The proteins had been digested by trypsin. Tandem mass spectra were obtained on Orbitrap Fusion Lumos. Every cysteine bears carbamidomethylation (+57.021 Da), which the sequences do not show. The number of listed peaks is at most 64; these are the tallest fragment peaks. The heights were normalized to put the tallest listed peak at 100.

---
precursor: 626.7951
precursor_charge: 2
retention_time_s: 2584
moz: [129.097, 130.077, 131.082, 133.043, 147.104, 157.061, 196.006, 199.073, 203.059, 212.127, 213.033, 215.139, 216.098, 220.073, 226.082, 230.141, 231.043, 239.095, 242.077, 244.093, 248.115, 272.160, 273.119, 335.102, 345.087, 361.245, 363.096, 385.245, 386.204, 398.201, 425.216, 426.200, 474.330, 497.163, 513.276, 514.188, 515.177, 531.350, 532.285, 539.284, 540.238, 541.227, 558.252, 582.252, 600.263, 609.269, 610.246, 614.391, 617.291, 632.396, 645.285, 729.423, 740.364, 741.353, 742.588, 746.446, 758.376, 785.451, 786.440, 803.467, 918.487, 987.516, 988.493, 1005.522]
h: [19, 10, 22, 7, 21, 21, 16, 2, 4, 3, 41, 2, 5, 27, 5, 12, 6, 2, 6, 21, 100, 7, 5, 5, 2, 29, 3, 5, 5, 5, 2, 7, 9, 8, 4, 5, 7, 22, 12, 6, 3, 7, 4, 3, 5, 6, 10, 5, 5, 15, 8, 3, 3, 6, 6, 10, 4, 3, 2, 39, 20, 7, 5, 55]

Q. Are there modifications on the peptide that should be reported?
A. Modifications to report: none.

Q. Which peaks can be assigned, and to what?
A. 133.043 = Imm-C(cam), 220.073 = a2, 272.160 = internal TGL, 273.119 = internal GNT, 335.102 = b3, 345.087 = internal CSD-H2O, 361.245 = y3, 363.096 = internal CSD, 385.245 = internal TGLI, 386.204 = internal NTGL, 474.330 = y4, 531.350 = y5, 614.391 = y6-H2O, 632.396 = y6, 729.423 = y7-NH3, 746.446 = y7, 785.451 = y8-H2O, 786.440 = y8-NH3, 803.467 = y8, 918.487 = y9, 987.516 = y10-H2O, 988.493 = y10-NH3, 1005.522 = y10

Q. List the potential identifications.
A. SCSDGNTGLITK
Assignment confidence: 0.99

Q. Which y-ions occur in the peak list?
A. y3, y4, y5, y6, y7, y8, y9 and y10.